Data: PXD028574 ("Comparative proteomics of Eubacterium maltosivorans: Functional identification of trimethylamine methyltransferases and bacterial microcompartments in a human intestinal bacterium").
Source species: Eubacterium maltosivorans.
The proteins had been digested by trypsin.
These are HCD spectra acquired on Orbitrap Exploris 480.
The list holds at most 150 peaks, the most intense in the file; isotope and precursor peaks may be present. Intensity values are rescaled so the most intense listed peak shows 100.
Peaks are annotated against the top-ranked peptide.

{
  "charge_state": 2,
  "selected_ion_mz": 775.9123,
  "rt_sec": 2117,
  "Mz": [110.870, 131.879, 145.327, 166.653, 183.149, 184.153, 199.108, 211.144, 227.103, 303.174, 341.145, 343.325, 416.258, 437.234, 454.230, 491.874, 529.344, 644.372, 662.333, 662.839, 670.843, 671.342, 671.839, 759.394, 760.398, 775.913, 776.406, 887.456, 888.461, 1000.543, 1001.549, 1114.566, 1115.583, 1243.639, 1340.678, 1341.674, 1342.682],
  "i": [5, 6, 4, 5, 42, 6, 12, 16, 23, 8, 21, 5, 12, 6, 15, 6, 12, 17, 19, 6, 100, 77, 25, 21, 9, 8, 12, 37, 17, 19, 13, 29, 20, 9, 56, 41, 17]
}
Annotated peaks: 303.174 -> y(2)+ +QR; 416.258 -> y(3)+ +I; 529.344 -> y(4)+ +I; 644.372 -> y(5)+ +D; 759.394 -> y(6)+ +D; 887.456 -> y(7)+ +Q; 1000.543 -> y(8)+ +L; 1114.566 -> y(9)+ +N; 1243.639 -> y(10)+ +E; 1340.678 -> y(11)+ +P; 670.843 -> y(11)++; 211.144 -> b(2)+ +PL; 437.234 -> b(4)+ +PE; 662.333 -> y(11)-NH3++; 183.149 -> a(2)+; 775.913 -> prec++; 199.108 -> int. PE-CO; 227.103 -> int. PE; 341.145 -> int. PEN; 454.230 -> int. LPEN; 184.153 -> a(2)+ M+1; 662.839 -> y(11)-NH3++ M+1; 671.342 -> y(11)++ M+1; 671.839 -> y(11)++ M+2; 760.398 -> y(6)+ M+1; 888.461 -> y(7)+ M+1; 1001.549 -> y(8)+ M+1; 1341.674 -> y(11)+ M+1; 1342.682 -> y(11)+ M+2
Best match: PLPENLQDDIIQR (prob. 0.99)
Theoretical neutral mass: 1549.8100 Da
Mass error: +0.0 ppm
Bonds covered: 10 of 12
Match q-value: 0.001
Protein: Glutamate decarboxylase (CPZ25_017700, A0A4P9CDW7)
Protein positions: 411-423
Protein's organism: Eubacterium maltosivorans
Order not fixed by the main ion series: P1-L2, Q12-R13